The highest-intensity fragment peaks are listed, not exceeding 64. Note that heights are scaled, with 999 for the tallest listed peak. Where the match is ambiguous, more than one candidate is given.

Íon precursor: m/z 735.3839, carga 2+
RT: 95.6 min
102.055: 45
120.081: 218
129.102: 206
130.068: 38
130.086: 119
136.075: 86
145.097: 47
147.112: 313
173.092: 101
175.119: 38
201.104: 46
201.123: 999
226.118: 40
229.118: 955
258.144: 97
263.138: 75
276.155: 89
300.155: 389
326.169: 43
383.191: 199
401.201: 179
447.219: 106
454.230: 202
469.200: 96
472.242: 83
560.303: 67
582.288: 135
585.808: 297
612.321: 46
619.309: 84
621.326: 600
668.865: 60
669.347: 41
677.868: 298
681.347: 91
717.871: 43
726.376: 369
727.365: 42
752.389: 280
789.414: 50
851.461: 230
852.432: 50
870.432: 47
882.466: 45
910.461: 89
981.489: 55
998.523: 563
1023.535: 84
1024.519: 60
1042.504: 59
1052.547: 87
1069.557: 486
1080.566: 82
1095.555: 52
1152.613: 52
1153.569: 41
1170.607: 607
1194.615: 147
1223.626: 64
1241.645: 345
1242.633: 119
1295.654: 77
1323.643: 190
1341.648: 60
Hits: unknown

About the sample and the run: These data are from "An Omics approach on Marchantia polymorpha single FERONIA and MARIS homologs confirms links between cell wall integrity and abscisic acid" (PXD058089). Species sampled: Marchantia polymorpha. Conditions of this sample: run type: fraction series; material: thallus with rhizoids; pooled conditions: Tak-1, Tak-2, Mpfer-1, Mpmri-1; extract: strong cation exchange fractionation; fraction: SCX fraction 7. Enzyme used for proteolysis: trypsin. Spectra were acquired by HCD fragmentation; the instrument was Q Exactive Plus.